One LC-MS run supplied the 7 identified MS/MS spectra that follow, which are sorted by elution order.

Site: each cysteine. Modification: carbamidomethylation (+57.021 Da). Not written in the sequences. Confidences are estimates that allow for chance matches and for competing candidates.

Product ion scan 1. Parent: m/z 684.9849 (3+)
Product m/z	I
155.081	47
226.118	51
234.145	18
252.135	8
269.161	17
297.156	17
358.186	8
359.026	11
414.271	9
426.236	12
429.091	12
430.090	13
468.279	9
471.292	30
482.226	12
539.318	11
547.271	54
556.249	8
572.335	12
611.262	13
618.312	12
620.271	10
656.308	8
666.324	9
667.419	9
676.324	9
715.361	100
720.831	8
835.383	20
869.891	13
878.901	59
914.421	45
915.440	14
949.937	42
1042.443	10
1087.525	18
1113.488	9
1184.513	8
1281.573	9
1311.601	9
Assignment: GPAASTQESHGDTVPAPTDSK - 0.99
Chemical formula: C84H133N25O35 | Explained intensity: 73% | Bond coverage: 12 of 20 | Precursor neutral mass: 2051.933 Da
Annotation:
- 155.081: b2
- 226.118: b3
- 234.145: y2
- 269.161: a4
- 297.156: b4
- 358.186: y7^2
- 482.226: internal-PAPTD
- 547.271: y5
- 611.262: b13-H2O^2
- 618.312: y6
- 620.271: b13^2
- 656.308: y13^2
- 715.361: y7
- 720.831: y14^2
- 835.383: y16^2
- 869.891: y17-H2O^2
- 878.901: y17^2
- 914.421: y18^2
- 949.937: y19^2
- 1087.525: y11
- 1311.601: y13

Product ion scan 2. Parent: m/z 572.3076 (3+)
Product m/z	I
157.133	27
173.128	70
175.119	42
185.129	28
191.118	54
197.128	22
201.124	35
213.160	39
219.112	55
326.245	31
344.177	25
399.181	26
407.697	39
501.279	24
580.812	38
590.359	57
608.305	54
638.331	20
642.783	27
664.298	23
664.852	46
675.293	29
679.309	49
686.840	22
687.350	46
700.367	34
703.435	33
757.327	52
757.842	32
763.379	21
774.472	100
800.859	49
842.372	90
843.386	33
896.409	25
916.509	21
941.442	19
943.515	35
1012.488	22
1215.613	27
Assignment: AAGHDINYVALSGVLSK - 0.90
Chemical formula: C76H123N21O24 | Explained intensity: 24% | Bond coverage: 5 of 16 | Precursor neutral mass: 1713.901 Da
Annotation:
- 590.359: y6
- 679.309: b7
- 703.435: y7
- 774.472: y8
- 842.372: b8
- 941.442: b9
- 1012.488: b10

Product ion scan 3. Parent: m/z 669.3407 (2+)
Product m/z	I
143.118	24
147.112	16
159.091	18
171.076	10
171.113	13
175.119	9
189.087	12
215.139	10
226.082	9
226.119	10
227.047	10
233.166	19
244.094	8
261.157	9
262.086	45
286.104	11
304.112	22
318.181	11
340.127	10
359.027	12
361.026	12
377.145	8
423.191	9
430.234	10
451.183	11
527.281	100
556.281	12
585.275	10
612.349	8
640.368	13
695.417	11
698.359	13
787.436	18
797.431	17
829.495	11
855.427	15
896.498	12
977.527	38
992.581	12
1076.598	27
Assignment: STDFVFIPPEGK via the M+1 peak - 0.90
Chemical formula: C63H93N13O19 | Explained intensity: 35% | Bond coverage: 8 of 11 | Precursor neutral mass: 1336.667 Da (M+1 peak)
Annotation:
- 147.112: y1
- 171.076: b2-H2O
- 189.087: b2
- 286.104: b3-H2O
- 304.112: b3
- 423.191: a4
- 430.234: y4
- 451.183: b4
- 527.281: y5
- 640.368: y6
- 787.436: y7

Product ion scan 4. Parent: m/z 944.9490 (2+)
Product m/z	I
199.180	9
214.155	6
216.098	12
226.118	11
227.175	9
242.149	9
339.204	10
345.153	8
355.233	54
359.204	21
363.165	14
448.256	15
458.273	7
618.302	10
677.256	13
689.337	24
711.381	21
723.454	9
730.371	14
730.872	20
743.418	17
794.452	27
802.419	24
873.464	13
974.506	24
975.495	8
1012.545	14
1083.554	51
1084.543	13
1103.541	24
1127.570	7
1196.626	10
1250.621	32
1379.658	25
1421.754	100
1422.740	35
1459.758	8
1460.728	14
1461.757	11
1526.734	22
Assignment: NTFFEFETALACVPSR - 0.99
Chemical formula: C85H125N21O26S | Explained intensity: 34% | Bond coverage: 12 of 15 | Precursor neutral mass: 1887.883 Da
Annotation:
- 216.098: b2
- 345.153: b3-H2O
- 359.204: y3
- 363.165: b3
- 458.273: y4
- 618.302: y5
- 689.337: y6
- 802.419: y7
- 873.464: y8
- 974.506: y9
- 1103.541: y10
- 1250.621: y11
- 1379.658: y12
- 1526.734: y13
Probable co-eluting peptide: LIQIPQLPENPPNFLR [z=2] - b2 227.175, b3 355.233, y6 743.418, y9 1083.554, y12 1421.754

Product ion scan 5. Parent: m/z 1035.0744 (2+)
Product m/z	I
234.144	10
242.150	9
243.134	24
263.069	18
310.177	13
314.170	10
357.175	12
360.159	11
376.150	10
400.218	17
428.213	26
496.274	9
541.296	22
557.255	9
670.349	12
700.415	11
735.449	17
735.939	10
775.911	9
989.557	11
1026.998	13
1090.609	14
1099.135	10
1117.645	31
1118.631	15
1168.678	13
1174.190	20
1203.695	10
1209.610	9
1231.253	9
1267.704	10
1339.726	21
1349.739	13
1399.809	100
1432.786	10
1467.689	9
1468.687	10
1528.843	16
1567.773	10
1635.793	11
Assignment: DALGALEPVLTSQNILSISK - 0.90
Chemical formula: C91H157N23O31 | Explained intensity: 45% | Bond coverage: 8 of 19 | Precursor neutral mass: 2068.134 Da
Annotation:
- 234.144: y2
- 242.150: internal-ALG
- 314.170: internal-ALE
- 357.175: b4
- 400.218: a5
- 428.213: b5
- 541.296: b6
- 670.349: b7
- 700.415: y13^2
- 989.557: y9
- 1090.609: y10
- 1203.695: y11
- 1399.809: y13
- 1528.843: y14

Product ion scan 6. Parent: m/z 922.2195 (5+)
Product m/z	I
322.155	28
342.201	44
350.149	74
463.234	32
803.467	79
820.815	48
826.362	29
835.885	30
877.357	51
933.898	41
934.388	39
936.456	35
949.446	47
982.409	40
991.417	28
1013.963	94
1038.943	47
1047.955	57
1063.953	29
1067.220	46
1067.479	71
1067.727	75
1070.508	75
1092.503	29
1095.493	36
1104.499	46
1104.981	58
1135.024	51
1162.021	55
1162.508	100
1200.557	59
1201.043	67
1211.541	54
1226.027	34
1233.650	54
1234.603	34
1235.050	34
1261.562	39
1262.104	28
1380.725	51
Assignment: EIVPYNMAHNAEHEACDLLMEIEQVDMLEKDIDENAYSK - 0.90
Chemical formula: C196H304N50O70S4 | Explained intensity: 38% | Bond coverage: 11 of 38 | Precursor neutral mass: 4606.061 Da
Annotation:
- 342.201: b3
- 826.362: y7
- 835.885: y14^2
- 933.898: b16^2
- 949.446: y16^2
- 982.409: b17-H2O^2
- 991.417: b17^2
- 1013.963: y17^2
- 1038.943: b18-H2O^2
- 1047.955: b18^2
- 1070.508: y18^2
- 1095.493: b19-H2O^2
- 1104.499: b19^2
- 1135.024: y19^2
- 1200.557: y20^2
- 1226.027: b21-NH3^2

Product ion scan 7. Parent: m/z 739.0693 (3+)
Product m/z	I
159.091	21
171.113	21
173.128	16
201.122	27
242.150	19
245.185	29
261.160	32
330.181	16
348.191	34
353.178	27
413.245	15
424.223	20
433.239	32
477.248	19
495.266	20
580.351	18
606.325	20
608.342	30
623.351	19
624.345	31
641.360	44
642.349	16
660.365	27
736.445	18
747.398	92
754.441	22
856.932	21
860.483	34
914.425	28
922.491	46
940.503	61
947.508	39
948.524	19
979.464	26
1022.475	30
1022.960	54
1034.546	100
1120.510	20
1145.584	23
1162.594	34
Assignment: QQLASLIADLQSSISNLSQAK - 0.99
Chemical formula: C94H163N27O34 | Explained intensity: 56% | Bond coverage: 10 of 20 | Precursor neutral mass: 2214.186 Da
Annotation:
- 201.122: y2-NH3
- 242.150: internal-QL
- 353.178: b3-NH3
- 424.223: b4-NH3
- 433.239: y4
- 623.351: b6-H2O
- 641.360: b6
- 642.349: y6-H2O
- 660.365: y6
- 747.398: y7
- 754.441: b7
- 860.483: y8
- 922.491: b9-H2O
- 940.503: b9
- 947.508: y9
- 1034.546: y10
- 1145.584: y11-NH3
- 1162.594: y11

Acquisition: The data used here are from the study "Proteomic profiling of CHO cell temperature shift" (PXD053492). Sample source (organism): Cricetulus griseus. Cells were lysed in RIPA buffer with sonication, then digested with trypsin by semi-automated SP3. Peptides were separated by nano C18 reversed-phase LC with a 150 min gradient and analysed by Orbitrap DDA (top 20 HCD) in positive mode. Experimental condition: strain: CHO-K1 (monoclonal antibody producing); material: cells; medium: SFM-II; treatment: 37 °C (no shift). The enzyme used for digestion was trypsin. Spectra from Orbitrap Eclipse, fragmentation method HCD.